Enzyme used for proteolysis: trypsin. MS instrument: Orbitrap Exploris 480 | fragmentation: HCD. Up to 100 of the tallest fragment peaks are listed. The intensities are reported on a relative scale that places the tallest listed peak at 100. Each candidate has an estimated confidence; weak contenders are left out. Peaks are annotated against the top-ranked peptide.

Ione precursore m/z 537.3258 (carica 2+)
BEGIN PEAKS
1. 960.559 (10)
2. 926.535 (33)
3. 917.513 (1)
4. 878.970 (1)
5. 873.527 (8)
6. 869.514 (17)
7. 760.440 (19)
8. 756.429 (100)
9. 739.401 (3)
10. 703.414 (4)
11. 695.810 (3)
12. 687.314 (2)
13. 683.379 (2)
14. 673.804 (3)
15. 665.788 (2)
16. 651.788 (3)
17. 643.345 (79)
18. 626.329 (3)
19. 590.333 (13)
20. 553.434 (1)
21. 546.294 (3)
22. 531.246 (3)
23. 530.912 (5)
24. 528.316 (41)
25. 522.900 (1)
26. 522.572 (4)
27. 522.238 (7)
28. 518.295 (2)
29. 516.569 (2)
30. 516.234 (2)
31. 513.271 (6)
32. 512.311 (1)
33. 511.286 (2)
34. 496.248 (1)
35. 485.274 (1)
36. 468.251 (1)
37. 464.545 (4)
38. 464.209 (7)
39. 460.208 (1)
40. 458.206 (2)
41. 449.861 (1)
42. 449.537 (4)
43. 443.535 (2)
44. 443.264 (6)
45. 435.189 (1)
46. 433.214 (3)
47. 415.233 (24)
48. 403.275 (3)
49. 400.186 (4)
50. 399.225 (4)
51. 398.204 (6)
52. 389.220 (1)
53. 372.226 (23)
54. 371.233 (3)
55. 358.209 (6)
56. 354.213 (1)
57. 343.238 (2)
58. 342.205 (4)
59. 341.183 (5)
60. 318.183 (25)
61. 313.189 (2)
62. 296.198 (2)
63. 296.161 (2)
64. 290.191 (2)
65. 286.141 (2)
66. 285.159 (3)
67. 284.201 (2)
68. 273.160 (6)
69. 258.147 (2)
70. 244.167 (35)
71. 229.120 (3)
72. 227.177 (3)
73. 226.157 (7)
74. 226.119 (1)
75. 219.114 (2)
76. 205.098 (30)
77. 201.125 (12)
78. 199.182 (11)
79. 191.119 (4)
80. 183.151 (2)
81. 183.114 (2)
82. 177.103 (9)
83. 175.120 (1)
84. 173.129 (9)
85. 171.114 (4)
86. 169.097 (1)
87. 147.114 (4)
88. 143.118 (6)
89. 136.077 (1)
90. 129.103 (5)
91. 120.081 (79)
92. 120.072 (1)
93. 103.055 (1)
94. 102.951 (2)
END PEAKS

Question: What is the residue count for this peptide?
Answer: The peptide has 11 residues.

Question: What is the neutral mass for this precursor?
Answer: That works out to 1072.637 Da: (m/z − 1.00728) × 2.

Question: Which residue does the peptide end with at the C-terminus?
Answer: That is lysine (K).

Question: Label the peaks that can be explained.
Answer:
ion	m/z
y1	147.114
y4	372.226
y5	443.264
y6	590.333
y7	703.414
y8	760.440
y9	873.527
y10	960.559
b2	201.125
b4	371.233
y1-H2O	129.103
y3-NH3	258.147
y4-H2O	354.213
b2-H2O	183.114
b3-H2O	296.198
a2	173.129
a4	343.238
p-H2O 2+	528.316
APG internal	226.119
LGI internal	284.201
GIF internal	318.183
GIFA internal	389.220
imm F	120.081

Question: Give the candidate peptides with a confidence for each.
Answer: ISLGIFAPGAK (0.99)